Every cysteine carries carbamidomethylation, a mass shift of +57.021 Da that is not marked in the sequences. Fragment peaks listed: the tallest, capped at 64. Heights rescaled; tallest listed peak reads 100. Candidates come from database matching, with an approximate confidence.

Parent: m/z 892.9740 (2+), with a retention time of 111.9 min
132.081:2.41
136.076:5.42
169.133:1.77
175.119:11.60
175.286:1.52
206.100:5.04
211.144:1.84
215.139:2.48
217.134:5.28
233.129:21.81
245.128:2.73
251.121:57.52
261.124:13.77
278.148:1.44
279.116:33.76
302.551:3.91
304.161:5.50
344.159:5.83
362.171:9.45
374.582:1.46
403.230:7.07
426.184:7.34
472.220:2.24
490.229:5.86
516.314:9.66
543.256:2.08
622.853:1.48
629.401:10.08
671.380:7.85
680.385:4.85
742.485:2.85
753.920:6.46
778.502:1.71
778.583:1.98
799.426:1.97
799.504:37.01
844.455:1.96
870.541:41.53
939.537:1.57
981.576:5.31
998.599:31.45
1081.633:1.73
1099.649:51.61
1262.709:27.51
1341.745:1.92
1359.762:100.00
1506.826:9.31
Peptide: MFFPYTQAGLLLVER
Assignment confidence: very strong
Explained intensity: 94% | Backbone bonds with an ion: 13 of 14 | Protein: Glyoxysomal fatty acid beta-oxidation multifunctional protein MFP-a (KK1_004403, A0A151STN8) | Species: Cajanus cajan | Residues the ladder does not order: M1-F2
Peak assignments: immonium Y (136.076), y1 (175.119), int(FP-28) (217.134), int(PY-28) (233.129), int(FP) (245.128), a2 (251.121), int(PY) (261.124), b2 (279.116), y2 (304.161), int(PYT-18) (344.159), int(PYT) (362.171), y3 (403.230), b3 (426.184), int(PYTQ) (490.229), y4 (516.314), y11-18(2+) (622.853), y5 (629.401), y12-18(2+) (671.380), y12(2+) (680.385), y6 (742.485), y13(2+) (753.920), y7 (799.504), y8 (870.541), y9-17 (981.576), y9 (998.599), y10-18 (1081.633), y10 (1099.649), y11 (1262.709), y12-18 (1341.745), y12 (1359.762), y13 (1506.826)

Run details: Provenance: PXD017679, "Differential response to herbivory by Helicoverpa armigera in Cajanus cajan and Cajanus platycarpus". Sample from Cajanus cajan. Sample conditions: material: leaf. enzyme=trypsin. Recorded on Q Exactive HF.